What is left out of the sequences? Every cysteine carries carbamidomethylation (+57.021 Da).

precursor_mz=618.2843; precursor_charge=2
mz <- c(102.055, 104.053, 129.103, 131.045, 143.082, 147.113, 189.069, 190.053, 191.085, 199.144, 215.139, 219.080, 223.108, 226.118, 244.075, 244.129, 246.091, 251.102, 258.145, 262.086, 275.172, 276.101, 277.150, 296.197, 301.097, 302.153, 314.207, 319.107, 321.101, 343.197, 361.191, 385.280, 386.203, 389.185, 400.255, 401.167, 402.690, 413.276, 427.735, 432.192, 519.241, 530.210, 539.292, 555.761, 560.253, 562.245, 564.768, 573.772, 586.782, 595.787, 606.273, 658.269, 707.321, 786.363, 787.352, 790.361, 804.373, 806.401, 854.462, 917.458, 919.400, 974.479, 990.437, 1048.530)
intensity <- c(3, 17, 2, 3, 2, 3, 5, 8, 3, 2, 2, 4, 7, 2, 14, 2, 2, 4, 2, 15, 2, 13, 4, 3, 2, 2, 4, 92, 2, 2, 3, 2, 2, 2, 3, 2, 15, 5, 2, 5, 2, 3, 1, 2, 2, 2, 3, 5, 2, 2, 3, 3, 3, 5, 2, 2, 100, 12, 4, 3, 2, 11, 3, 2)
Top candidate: [Carbamyl]-SMGLPTSDEQK
Conf.: high
Molecular formula: C49H82N14O21S; Precursor mass error: +3.3 ppm; Matched intensity: 72%; Protein match: Nuclear migration protein nudC (NUDC, Q9Y266); Residues: 298-308; Protein's organism: Homo sapiens; Order not fixed by the main ion series: D8-E9
Ion assignments:
ion	m/z
imm(E)	102.055
imm(M)	104.053
y1-H2O	129.103
b1	131.045
y1	147.113
int MG	189.069
b2-H2O	244.075
y2-NH3	258.145
b2	262.086
y2	275.172
b3-H2O	301.097
int MGL	302.153
b3	319.107
y3-H2O	386.203
int PTSD	401.167
y7 2+	402.690
b4	432.192
y4	519.241
int PTSDE	530.210
y5	606.273
int PTSDEQ	658.269
y6	707.321
y7-H2O	786.363
y7-NH3	787.352
y7	804.373
y8	917.458
y9	974.479

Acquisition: Organism of origin: Homo sapiens. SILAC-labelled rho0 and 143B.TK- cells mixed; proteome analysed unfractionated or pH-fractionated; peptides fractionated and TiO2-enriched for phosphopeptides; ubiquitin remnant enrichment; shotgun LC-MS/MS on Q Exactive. Sample conditions: material: cells; strain: 143B.TK- and its rho0 derivative (mixed); method: SILAC labelling, Q Exactive; silac mix: rho0 cells versus parental 143B.TK- cells. Protein cleavage by trypsin. The spectra were recorded with HCD fragmentation.